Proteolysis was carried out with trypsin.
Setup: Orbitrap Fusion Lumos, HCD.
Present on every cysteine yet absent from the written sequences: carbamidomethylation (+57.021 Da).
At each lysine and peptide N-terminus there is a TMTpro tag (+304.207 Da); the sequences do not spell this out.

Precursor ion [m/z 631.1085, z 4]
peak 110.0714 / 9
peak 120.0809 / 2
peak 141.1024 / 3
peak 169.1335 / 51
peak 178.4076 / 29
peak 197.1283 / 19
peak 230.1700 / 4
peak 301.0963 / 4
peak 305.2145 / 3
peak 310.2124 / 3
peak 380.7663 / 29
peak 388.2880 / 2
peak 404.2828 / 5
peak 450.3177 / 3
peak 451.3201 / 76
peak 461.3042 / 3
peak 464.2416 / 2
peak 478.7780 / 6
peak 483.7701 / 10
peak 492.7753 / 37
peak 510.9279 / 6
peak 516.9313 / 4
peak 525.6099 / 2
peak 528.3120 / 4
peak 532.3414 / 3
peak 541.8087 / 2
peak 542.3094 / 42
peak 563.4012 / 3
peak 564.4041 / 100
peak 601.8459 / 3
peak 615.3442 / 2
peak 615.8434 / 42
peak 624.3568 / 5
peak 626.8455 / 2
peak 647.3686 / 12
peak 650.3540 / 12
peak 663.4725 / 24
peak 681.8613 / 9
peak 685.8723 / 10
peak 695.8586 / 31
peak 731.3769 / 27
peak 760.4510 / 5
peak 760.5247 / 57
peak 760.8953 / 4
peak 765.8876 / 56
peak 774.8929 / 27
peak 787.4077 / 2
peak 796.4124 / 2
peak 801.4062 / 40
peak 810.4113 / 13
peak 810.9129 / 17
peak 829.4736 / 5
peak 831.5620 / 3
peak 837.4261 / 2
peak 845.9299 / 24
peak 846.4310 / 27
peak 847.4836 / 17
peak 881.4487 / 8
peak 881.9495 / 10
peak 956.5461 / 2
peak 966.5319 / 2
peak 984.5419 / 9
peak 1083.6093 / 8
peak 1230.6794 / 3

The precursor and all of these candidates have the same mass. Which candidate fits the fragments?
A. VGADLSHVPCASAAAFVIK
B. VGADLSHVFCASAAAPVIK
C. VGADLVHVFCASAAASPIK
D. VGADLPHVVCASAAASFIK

Answer: B
Counting the matched b and y ions gives 13 for A, 24 for B, 7 for C and 7 for D.

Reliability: 0.99
Peak assignments: 110.0714 = immonium H; 120.0809 = immonium F; 169.1335 = internal-PV-CO; 197.1283 = internal-PV; 305.2145 = whole tag; 310.2124 = internal-PVI; 380.7663 = y4^2; 404.2828 = b1; 451.3201 = y1; 461.3042 = b2; 483.7701 = b7-H2O^2; 492.7753 = b7^2; 532.3414 = b3; 542.3094 = b8^2; 564.4041 = y2; 615.8434 = b9^2; 626.8455 = parent-NH3^4; 647.3686 = b4; 663.4725 = y3; 695.8586 = b10^2; 731.3769 = b11^2; 760.4510 = b5; 760.5247 = y4; 765.8876 = b12-H2O^2; 774.8929 = b12^2; 801.4062 = b13-H2O^2; 810.4113 = b13^2; 810.9129 = b13^2 M+1; 829.4736 = b6-H2O; 831.5620 = y5; 845.9299 = b14^2; 846.4310 = b14^2 M+1; 847.4836 = b6; 881.4487 = b15^2; 881.9495 = b15^2 M+1; 956.5461 = a7; 966.5319 = b7-H2O; 984.5419 = b7; 1083.6093 = b8; 1230.6794 = b9